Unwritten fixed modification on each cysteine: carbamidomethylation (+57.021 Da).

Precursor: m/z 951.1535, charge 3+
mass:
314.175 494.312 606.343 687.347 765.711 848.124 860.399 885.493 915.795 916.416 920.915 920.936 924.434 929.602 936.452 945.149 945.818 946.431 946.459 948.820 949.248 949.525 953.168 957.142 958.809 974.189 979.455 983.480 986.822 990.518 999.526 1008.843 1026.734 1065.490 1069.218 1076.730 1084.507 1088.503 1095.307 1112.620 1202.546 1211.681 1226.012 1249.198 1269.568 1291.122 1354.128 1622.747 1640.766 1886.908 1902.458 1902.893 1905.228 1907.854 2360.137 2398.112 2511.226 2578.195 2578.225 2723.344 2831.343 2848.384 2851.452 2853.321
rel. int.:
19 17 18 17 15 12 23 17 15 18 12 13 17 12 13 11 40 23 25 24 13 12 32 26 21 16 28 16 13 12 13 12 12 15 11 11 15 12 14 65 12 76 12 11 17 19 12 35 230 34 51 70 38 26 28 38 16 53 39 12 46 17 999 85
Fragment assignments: 494.312: y4; 1640.766: y15; 1886.908: y17 +FV; 2398.112: y21; 2511.226: y22 +I; 2723.344: y24 +LV; 1112.620: b9; 1211.681: b10 +V; 606.343: b10^2; 1065.490: y10-H2O; 1622.747: y15-H2O; 945.149: prec-H2O^3; 2851.452: prec
Sequence: KLVIYANYFVPQGQFTDDSGNPHIK
Estimated confidence: 0.90
Modifications: none; Formula: C132H195N33O38; Calculated monoisotopic mass: 2850.4341 Da; Mass error: +1.6 ppm; Intensity explained: 58%; Bond coverage: 7 of 24; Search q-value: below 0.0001; From protein: DUF4843 domain-containing protein (D1632_03605, A0A3M7LHJ0); Residues: 244-268; Organism: Chryseobacterium nematophagum; Measured neutral mass: 2850.439 Da; Residues whose order the peaks leave open: L2-V3, Y5-Y8, P11-N21, P22-K25

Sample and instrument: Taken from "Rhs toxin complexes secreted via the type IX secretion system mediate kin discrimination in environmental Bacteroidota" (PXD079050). The material is from Chryseobacterium nematophagum. Sample conditions: material: culture supernatant (secreted proteins); time: overnight culture; extract: TCA precipitation. Digestion protease: trypsin. The instrument in this experiment was timsTOF HT.